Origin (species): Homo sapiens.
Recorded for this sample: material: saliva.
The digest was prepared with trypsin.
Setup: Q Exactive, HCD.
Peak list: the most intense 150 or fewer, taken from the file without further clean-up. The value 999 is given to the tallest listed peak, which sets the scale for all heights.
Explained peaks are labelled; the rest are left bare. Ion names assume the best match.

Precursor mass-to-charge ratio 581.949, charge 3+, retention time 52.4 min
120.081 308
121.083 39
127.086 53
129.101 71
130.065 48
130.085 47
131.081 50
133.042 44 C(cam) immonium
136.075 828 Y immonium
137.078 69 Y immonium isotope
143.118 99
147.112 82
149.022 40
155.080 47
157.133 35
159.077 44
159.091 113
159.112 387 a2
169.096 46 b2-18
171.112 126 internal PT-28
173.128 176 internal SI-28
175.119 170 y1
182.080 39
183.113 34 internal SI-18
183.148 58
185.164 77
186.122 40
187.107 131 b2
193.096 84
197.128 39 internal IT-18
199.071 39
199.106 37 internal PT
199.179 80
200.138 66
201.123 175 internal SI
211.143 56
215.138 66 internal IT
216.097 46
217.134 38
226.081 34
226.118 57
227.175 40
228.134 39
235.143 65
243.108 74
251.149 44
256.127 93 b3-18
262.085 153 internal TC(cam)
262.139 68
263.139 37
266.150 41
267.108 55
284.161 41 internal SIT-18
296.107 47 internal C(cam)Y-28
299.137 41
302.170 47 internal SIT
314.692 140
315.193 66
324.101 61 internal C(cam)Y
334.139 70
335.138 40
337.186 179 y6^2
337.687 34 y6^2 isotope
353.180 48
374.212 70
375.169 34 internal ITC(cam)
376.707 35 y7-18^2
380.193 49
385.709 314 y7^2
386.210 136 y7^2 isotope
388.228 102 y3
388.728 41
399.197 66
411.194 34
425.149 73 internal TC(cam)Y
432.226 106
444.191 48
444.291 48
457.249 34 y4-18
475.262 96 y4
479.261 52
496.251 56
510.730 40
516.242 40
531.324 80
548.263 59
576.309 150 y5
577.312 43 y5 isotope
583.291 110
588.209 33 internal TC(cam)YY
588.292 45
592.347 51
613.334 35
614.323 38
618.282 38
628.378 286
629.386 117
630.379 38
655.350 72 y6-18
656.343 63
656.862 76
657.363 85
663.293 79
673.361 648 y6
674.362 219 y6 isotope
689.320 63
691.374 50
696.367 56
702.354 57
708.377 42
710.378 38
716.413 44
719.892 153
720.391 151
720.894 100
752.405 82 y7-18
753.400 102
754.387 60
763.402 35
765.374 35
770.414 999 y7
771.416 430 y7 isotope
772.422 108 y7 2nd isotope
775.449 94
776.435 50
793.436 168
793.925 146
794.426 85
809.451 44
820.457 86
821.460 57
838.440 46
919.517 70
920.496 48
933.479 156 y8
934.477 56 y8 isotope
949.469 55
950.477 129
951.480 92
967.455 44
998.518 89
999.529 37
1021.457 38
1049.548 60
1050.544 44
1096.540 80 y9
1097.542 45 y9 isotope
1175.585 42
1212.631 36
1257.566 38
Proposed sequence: SVSITC(cam)YYPPTSVNR 0.99
Modified residues: carbamidomethylation on C6 | Molecular formula: C76H118N20O25S | Backbone bonds with an ion: 9 of 14 | Neutral mass: 1742.825 Da